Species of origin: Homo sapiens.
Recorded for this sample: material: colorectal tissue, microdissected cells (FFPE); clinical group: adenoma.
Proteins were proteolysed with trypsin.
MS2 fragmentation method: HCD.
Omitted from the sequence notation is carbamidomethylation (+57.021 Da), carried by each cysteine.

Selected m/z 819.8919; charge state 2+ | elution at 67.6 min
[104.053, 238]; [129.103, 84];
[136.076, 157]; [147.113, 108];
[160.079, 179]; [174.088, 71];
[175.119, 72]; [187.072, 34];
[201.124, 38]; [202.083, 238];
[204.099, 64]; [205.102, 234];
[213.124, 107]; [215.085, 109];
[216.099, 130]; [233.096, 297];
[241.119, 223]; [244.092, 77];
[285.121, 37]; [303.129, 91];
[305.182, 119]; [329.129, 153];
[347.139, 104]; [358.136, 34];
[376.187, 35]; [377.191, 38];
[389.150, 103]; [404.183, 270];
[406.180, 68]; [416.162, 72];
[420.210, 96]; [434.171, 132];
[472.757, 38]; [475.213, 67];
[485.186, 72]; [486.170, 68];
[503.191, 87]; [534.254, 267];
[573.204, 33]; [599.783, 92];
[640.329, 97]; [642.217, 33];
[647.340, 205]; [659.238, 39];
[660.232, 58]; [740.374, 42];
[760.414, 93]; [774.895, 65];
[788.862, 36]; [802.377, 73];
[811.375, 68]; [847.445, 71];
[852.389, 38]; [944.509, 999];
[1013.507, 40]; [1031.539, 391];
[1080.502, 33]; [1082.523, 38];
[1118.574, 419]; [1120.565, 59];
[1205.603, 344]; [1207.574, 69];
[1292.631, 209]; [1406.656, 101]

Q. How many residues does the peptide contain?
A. The peptide has 16 residues.

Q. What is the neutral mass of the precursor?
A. The calculation (m/z − 1.00728) × 2 returns 1637.769 Da.

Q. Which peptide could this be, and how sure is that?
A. MTNSSSSPSLLNDSAK
Probability: 99%

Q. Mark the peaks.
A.
* 104.053 = M immonium
* 129.103 = y1-H2O
* 147.113 = y1
* 174.088 = int. NS-CO
* 201.124 = y2-NH3
* 202.083 = int. NS
* 205.102 = a2
* 215.085 = b2-H2O
* 216.099 = int. TN
* 233.096 = b2
* 285.121 = int. TNS-H2O
* 303.129 = int. TNS
* 305.182 = y3
* 329.129 = b3-H2O
* 347.139 = b3
* 406.180 = a4
* 416.162 = b4-H2O
* 420.210 = y4
* 434.171 = b4
* 472.757 = y9++
* 503.191 = b5-H2O
* 534.254 = y5
* 640.329 = int. PSLLND
* 647.340 = y6
* 760.414 = y7
* 811.375 = p-NH3++
* 944.509 = y9
* 1031.539 = y10
* 1118.574 = y11
* 1205.603 = y12
* 1292.631 = y13

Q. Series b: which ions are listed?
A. b2, b3 and b4.

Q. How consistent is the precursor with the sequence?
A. Expected m/z 819.8856; deviation +7.7 ppm.

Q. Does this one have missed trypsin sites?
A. Missed cleavages: none.

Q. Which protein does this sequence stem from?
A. PAN2-PAN3 deadenylation complex subunit PAN3 (PAN3, Q58A45), residues 186 to 201.